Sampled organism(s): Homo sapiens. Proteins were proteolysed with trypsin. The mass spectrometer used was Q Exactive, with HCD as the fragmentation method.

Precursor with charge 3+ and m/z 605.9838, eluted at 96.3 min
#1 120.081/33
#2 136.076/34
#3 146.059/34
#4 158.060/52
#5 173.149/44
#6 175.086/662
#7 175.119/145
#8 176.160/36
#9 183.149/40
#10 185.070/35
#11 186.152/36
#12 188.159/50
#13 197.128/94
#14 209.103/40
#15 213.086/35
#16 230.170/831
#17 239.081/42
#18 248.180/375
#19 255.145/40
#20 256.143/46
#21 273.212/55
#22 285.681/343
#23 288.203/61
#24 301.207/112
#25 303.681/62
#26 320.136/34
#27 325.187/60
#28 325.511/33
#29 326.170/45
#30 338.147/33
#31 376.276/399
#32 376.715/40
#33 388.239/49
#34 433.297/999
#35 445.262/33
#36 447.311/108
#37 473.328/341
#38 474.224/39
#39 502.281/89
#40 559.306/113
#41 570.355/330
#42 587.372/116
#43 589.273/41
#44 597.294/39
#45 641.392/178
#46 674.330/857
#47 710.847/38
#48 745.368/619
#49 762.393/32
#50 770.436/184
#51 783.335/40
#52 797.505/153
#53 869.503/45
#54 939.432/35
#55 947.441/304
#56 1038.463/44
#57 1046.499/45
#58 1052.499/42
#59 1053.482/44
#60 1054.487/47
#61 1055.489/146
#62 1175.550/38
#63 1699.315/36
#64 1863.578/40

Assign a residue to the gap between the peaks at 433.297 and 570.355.
Observed 137.058, residue mass 137.059, matched to histidine (H).

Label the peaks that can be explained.
376.276: y1 +K(+229.16), 433.297: y2 +G, 570.355: y3 +H, 285.681: y3²⁺, 641.392: y4 +A, 770.436: y5 +E, 869.503: y6 +V, 301.207: b1 +(+229.16)-A, 388.239: b2 +S, 502.281: b3 +N, 559.306: b4 +G, 674.330: b5 +D, 745.368: b6 +A, 947.441: b7 +W(+15.99), 1175.550: b9 +VE, 376.715: y5-H2O²⁺, 273.212: a1, 209.103: internal-AH, 320.136: internal-EAH-H2O, 338.147: internal-EAH, 230.170: intact tag

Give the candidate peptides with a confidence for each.
(+229.16)-ASNGDAW(+15.99)VEAHGK(+229.16) (0.90)

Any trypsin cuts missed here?
The peptide contains none.